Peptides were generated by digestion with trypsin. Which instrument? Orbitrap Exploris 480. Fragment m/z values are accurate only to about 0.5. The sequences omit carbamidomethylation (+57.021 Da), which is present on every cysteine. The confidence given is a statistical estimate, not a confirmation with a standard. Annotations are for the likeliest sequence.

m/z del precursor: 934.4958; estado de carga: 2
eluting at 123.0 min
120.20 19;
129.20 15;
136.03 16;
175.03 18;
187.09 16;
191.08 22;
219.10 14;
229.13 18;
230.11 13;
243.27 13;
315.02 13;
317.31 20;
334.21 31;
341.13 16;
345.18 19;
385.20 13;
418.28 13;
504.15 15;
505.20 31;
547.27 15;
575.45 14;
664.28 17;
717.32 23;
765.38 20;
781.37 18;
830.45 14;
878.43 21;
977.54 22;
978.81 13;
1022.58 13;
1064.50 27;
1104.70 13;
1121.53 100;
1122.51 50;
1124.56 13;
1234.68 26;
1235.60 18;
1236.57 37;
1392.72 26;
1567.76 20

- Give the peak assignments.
  Imm-F	120.20
y2-NH3	187.09
a2	191.08
b2	219.10
y3	317.31
b4-H2O	345.18
y4	418.28
y5	505.20
y7	765.38
y8	878.43
y10	1121.53
y10+i	1122.51
y11	1236.57
y13	1392.72

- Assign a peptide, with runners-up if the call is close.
  AFSGLGVDENLFISTLGK, 99%

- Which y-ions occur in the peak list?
  y3, y4, y5, y7, y8, y10, y11 and y13.

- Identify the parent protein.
  Annexin D4-like (LOC101264862, A0A3Q7EM80), residues 13 to 30.